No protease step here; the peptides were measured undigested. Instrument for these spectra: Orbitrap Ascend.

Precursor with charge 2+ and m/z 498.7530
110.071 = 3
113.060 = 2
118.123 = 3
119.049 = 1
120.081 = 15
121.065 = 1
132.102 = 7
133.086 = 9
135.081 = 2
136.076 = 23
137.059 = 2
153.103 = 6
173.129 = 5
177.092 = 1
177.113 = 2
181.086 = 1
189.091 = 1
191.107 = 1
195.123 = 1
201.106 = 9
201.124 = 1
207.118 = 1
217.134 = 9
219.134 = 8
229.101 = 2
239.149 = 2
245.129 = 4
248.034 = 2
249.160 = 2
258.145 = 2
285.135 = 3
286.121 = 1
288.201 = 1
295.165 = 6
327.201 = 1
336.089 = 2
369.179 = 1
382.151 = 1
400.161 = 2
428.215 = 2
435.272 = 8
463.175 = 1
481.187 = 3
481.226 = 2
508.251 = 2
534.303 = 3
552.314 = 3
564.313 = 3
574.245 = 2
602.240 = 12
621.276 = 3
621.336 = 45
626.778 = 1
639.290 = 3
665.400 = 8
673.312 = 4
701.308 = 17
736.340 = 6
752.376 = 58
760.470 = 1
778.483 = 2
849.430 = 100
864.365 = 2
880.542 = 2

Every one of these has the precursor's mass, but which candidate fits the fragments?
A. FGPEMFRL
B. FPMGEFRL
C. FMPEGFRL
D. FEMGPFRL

B (FPMGEFRL). Matches (b and y ions) = 4 for A, 8 for B, 5 for C and 4 for D.

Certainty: 0.99
What each peak is: 120.081 immonium F, 132.102 y1+, 201.106 int. PM-CO, 217.134 a2+, 229.101 int. PM, 245.129 b2+, 286.121 int. PMG, 288.201 y2+, 435.272 y3+, 564.313 y4+, 621.336 y5+, 752.376 y6+, 849.430 y7+